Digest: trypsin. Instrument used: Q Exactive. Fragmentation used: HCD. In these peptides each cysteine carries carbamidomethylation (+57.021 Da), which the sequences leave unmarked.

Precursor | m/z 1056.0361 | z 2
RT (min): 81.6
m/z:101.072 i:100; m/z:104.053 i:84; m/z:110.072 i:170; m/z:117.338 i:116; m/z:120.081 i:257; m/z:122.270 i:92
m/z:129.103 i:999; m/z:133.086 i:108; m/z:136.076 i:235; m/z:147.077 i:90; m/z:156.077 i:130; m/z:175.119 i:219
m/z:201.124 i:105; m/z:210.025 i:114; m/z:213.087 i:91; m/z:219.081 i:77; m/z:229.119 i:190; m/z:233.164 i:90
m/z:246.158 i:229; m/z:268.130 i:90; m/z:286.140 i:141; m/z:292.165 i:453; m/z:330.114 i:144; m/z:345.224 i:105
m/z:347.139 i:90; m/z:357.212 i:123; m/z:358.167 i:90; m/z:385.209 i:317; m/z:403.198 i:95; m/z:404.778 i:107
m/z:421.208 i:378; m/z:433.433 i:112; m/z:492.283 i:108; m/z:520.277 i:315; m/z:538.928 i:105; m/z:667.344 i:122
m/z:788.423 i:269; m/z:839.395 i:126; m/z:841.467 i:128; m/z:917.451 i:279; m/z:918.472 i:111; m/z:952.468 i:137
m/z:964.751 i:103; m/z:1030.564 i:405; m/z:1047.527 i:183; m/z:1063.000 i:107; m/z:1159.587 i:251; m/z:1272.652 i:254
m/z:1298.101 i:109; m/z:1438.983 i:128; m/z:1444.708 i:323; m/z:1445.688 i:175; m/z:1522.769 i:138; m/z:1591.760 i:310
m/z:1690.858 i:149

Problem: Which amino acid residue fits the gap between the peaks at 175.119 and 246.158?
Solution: It works out to 71.039, which fits alanine (A) (residue mass 71.037).

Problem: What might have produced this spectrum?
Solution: YKEVFGDLELESNELVAR
Confidence in the match: almost certain

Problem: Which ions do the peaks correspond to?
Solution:
imm F: 120.081
imm Y: 136.076
y1: 175.119
EV-CO internal: 201.124
EV internal: 229.119
y2: 246.158
GDL internal: 286.140
b2: 292.165
y3: 345.224
KEV internal: 357.212
b3-H2O: 403.198
b3: 421.208
a4: 492.283
b4: 520.277
b5: 667.344
y7: 788.423
b7: 839.395
y8: 917.451
b8: 952.468
y9: 1030.564
p-NH3(2+): 1047.527
y10: 1159.587
y13: 1444.708
y15: 1690.858

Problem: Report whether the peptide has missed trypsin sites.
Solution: Total missed: 1 (after K2).

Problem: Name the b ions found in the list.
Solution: b2, b3, b4, b5, b7 and b8.